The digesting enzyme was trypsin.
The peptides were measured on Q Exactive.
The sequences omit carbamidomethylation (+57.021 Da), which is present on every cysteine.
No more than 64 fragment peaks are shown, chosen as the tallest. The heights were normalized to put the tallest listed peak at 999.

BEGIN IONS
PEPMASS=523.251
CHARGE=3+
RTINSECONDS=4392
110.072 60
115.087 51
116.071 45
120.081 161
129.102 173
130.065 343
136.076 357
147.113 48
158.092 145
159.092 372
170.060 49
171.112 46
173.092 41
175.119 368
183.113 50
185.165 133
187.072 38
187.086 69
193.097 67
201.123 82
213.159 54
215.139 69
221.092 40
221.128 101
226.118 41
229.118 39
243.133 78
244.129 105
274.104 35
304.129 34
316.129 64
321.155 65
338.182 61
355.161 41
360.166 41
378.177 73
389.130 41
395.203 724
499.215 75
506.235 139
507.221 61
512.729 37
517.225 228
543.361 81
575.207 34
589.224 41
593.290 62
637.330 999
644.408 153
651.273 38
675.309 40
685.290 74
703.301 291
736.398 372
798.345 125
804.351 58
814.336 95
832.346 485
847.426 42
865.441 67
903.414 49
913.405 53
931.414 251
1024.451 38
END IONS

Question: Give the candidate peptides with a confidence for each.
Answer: KDSGEWEVIEGYR, probability 0.99

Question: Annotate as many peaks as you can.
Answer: {"136.076": "immonium Y", "158.092": "y1-NH3", "159.092": "immonium W", "175.119": "y1", "185.165": "int. VI-CO", "187.072": "int. GE", "193.097": "int. GY-CO", "201.123": "int. EV-CO", "213.159": "int. VI", "215.139": "int. IE-CO", "221.092": "int. GY", "226.118": "b2-H2O", "229.118": "int. EV", "243.133": "int. IE", "244.129": "b2", "274.104": "int. SGE", "316.129": "int. EW", "321.155": "y2-NH3", "338.182": "y2", "378.177": "y3-NH3", "389.130": "int. DSGE", "395.203": "y3", "499.215": "b5-H2O", "506.235": "y4-H2O", "507.221": "y4-NH3", "517.225": "b5", "637.330": "y5", "675.309": "a6", "685.290": "b6-H2O", "703.301": "b6", "736.398": "y6", "804.351": "a7", "814.336": "b7-H2O", "832.346": "b7", "847.426": "y7-H2O", "865.441": "y7", "903.414": "a8", "913.405": "b8-H2O", "931.414": "b8"}